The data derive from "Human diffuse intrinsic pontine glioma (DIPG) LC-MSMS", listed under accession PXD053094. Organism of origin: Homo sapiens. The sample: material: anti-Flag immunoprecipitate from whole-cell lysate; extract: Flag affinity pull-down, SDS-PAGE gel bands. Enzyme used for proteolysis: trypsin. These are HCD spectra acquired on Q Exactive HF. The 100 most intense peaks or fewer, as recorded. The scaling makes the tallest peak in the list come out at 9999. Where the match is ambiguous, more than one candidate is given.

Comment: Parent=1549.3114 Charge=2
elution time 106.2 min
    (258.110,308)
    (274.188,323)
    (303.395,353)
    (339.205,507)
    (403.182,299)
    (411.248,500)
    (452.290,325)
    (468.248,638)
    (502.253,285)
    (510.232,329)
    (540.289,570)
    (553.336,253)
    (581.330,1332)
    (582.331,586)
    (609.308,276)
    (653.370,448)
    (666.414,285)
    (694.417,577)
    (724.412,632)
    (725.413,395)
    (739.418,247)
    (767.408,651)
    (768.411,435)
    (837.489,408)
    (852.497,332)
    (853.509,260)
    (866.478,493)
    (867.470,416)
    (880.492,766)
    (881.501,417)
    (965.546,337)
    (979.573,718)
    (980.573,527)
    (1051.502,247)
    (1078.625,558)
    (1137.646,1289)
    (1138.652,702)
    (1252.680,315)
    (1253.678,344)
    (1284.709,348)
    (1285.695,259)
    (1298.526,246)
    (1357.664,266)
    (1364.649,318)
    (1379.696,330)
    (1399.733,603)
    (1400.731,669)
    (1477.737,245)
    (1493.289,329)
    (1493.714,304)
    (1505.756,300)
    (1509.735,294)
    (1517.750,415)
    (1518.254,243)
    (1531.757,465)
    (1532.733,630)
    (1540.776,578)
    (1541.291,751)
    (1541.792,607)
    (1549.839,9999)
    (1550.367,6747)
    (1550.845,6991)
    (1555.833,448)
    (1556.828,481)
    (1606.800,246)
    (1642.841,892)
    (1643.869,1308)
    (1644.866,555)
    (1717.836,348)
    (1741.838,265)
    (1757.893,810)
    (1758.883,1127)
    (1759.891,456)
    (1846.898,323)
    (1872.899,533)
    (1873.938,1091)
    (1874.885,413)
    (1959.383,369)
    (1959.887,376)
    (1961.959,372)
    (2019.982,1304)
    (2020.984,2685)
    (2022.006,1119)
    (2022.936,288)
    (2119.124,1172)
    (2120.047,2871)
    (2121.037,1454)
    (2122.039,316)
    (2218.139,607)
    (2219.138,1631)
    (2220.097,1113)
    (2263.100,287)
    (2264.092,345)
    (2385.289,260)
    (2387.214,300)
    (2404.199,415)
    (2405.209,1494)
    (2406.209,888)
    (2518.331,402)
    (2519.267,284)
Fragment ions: 274.19 (y_2), 339.21 (internal PLQ), 411.25 (y_3), 452.29 (b_4), 468.25 (internal PLQE), 540.29 (y_4), 553.34 (a_5), 581.33 (b_5), 582.33 (b_5 isotope), 653.37 (y_5), 694.42 (b_6), 724.41 (y_6), 725.41 (y_6 isotope), 767.41 (internal PLQELW), 768.41 (internal PLQELW isotope), 837.49 (y_7), 852.50 (a_7), 880.49 (b_7), 881.50 (b_7 isotope), 979.57 (b_8), 980.57 (b_8 isotope), 1051.50 (y_19-NH3++), 1078.63 (b_9), 1137.65 (y_10), 1138.65 (y_10 isotope), 1252.68 (y_11), 1253.68 (y_11 isotope), 1399.73 (y_12), 1400.73 (y_12 isotope), 1540.78 (prec-NH3++), 1541.29 (prec-NH3++ isotope), 1541.79 (prec-NH3++ 2nd isotope), 1555.83 (y_14), 1556.83 (y_14 isotope), 1642.84 (y_15), 1757.89 (y_16), 1758.88 (y_16 isotope), 1759.89 (y_16 2nd isotope), 1872.90 (y_17), 2019.98 (y_18), 2020.98 (y_18 isotope), 2218.14 (y_20), 2387.21 (y_21-NH3), 2404.20 (y_21)
Proposed peptide: LPLQELWVVFDDSGVFDQTALAIEHVR
Est. probability: 98%
Mods: none
Calculated monoisotopic mass: 3096.5920 Da
Mass error: +5.2 ppm
Intensity explained: 35%
Cleavages seen: 19 of 26
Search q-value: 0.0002
Protein match: SHC SH2 domain-binding protein 1 (SHCBP1, Q8NEM2)
Protein positions: 173-199
Taxon: Homo sapiens
Measured neutral mass: 3096.608 Da